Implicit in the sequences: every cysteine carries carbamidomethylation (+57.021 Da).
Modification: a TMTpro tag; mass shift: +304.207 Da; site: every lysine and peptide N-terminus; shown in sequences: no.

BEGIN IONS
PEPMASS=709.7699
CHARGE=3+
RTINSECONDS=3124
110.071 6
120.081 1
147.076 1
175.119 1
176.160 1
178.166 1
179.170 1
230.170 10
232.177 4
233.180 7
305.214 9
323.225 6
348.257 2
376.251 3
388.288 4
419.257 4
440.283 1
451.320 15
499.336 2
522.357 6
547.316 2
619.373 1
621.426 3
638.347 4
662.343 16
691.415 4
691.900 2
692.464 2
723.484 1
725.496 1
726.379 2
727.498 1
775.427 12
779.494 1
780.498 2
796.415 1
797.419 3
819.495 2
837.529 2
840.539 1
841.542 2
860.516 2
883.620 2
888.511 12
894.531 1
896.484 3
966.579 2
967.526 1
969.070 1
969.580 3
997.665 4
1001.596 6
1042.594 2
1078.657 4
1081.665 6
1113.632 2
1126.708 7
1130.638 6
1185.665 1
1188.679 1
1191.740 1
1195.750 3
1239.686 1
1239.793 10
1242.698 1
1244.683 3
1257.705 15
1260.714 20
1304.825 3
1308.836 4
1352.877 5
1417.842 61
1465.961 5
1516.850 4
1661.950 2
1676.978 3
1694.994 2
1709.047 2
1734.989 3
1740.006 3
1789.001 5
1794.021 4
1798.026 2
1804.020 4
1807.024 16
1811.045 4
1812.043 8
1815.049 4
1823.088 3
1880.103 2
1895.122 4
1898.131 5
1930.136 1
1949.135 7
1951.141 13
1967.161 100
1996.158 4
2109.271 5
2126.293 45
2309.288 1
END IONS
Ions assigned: y1 at 451.320, y2 at 883.620, y3 at 997.665, y3²⁺ at 499.336, y4 at 1126.708, y5 at 1239.793, y6 at 1352.877, y7 at 1465.961, y9 at 1709.047, b1 at 419.257, b2 at 547.316, b3 at 662.343, b4 at 775.427, b5 at 888.511, b6 at 1001.596, b7 at 1130.638, b8 at 1244.683, b9 at 1676.978, a5 at 860.516, tag ion at 305.214
Top candidate: NQDLILENKK
Estimated confidence: 0.99
Modifications: only the fixed ones; Chemical formula: C76[13C]21H166N18[15N]6O27; Monoisotopic mass: 2126.2881 Da; Precursor neutral mass: 2126.288 Da; Order not fixed by the main ion series: none
Probable co-eluting peptide: AFDSAVAK, 2+, precursor 708.92. Ions: y2 at 522.357, y3 at 621.426, b3 at 638.347, y4 at 692.464, y5 at 779.494, b5 at 796.415

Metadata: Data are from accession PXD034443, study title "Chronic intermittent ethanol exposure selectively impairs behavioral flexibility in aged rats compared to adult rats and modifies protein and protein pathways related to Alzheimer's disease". Species of origin: Rattus norvegicus. Sample conditions: material: hippocampus; time: aged (70 weeks old at start); tmt mix: ethanol gavage and water gavage rats; fraction: 6. Enzyme: trypsin. The instrument was Q Exactive HF.